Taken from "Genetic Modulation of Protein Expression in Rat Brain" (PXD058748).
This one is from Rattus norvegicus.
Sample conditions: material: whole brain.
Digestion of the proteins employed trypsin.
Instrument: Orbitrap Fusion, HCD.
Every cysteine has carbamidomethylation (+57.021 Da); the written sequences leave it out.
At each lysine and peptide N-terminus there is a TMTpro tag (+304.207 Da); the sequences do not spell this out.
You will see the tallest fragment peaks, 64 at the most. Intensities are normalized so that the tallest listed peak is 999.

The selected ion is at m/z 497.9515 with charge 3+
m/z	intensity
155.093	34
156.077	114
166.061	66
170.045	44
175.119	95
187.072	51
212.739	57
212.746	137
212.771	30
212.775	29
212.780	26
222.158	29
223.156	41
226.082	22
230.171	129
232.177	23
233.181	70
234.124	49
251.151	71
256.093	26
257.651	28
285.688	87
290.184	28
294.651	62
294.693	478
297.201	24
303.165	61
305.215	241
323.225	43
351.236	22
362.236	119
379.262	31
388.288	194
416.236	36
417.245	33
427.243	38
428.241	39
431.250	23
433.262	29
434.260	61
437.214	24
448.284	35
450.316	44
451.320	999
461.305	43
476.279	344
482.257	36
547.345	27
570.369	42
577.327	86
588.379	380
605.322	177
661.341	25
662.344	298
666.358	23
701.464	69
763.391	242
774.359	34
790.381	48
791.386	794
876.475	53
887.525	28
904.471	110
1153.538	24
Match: GNEGEIHK (confidence 99%)
Modified residues: only the fixed ones | Elemental formula: C52[13C]14H108N14[15N]4O20 | Monoisotopic mass: 1490.8338 Da | Intensity explained: 70% | Bond coverage: 7 of 7 | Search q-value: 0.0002 | Protein's organism: Rattus norvegicus
Interpreted peaks: int(EG) at 187.072, int(IH-CO) at 223.156, int(IH) at 251.151, y_2^2 at 294.693, tag ion at 305.215, y_3^2 at 351.236, b_1 at 362.236, int(GEIH) at 437.214, a_2 at 448.284, y_1 at 451.320, b_2 at 476.279, y_2-H2O at 570.369, a_3 at 577.327, y_2 at 588.379, b_3 at 605.322, b_4 at 662.344, y_3 at 701.464, a_5 at 763.391, b_5-NH3 at 774.359, b_5 at 791.386, a_6 at 876.475, y_5 at 887.525, b_6 at 904.471